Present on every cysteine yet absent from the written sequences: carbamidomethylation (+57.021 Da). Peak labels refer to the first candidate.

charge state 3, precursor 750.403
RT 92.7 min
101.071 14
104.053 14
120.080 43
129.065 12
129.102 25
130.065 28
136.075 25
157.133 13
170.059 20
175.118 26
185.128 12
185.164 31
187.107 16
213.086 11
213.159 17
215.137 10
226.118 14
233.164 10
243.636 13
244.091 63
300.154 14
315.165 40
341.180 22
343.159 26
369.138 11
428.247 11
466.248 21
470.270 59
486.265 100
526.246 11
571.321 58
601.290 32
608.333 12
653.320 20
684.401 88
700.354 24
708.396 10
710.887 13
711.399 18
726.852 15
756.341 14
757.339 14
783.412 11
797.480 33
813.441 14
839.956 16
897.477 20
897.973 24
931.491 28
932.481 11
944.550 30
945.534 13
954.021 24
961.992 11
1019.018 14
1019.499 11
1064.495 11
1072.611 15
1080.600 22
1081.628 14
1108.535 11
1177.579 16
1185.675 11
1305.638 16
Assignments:
* 175.118 = y(1)+ +R
* 470.270 = y(4)+ +PTP
* 571.321 = y(5)+ +T
* 684.401 = y(6)+ +L
* 797.480 = y(7)+ +I
* 944.550 = y(8)+ +F
* 1072.611 = y(9)+ +Q
* 897.477 = y(16)++
* 954.021 = y(17)++ +L
* 129.065 = b(2)+ +AG
* 244.091 = b(3)+ +D
* 343.159 = b(4)+ +V
* 1064.495 = b(11)+
* 1177.579 = b(12)+ +L
* 1305.638 = b(13)+ +Q
* 653.320 = b(13)++
* 726.852 = b(14)++ +F
* 101.071 = a(2)+
* 315.165 = a(4)+
* 185.164 = int(VL-CO)
* 213.159 = int(VL)
* 215.137 = int(LT)
* 300.154 = int(TPT)
* 120.080 = Imm-F
* 897.973 = y(16)++ iso1
Suggested sequence: AGDVLDLGGHELQFILTPTPR
Probability: 0.99
Chemical formula: C101H161N27O31; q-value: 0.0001

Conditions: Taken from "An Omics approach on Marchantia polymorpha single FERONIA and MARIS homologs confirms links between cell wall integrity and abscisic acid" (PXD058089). Sample organism: Marchantia polymorpha. Conditions of this sample: run type: fraction series; material: thallus with rhizoids; pooled conditions: Tak-1, Tak-2, Mpfer-1, Mpmri-1; extract: strong cation exchange fractionation; fraction: SCX fraction 7. Cleaved with trypsin. Mass spectrometer: Q Exactive Plus. Fragmentation method: HCD.